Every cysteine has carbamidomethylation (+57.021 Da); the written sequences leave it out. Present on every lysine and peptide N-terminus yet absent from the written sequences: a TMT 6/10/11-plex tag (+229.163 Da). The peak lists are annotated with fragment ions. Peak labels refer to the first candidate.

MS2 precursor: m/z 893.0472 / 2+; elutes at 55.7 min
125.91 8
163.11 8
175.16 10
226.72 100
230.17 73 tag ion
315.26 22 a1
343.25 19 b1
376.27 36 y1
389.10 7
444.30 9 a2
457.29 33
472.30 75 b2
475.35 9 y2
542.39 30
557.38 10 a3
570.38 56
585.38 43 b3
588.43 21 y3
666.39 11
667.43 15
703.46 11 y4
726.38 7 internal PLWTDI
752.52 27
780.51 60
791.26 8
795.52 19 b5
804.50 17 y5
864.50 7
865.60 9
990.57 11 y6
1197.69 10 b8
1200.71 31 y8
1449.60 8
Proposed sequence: IELPLWTDIVK, probability 99%
PTMs: only the fixed ones
Elemental formula: C80[13C]8H143N15[15N]2O21
Bonds covered: 9 of 10
Precursor neutral mass: 1784.080 Da

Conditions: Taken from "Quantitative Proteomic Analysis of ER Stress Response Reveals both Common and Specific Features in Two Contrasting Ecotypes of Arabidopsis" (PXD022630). The specimen is from Arabidopsis thaliana. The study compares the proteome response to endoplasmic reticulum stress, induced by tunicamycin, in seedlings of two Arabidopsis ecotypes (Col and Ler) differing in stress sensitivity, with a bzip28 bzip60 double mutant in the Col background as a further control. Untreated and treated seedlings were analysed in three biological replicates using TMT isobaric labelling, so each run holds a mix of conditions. Sample details: material: whole seedlings. Proteolysis: trypsin. Setup: Q Exactive, HCD.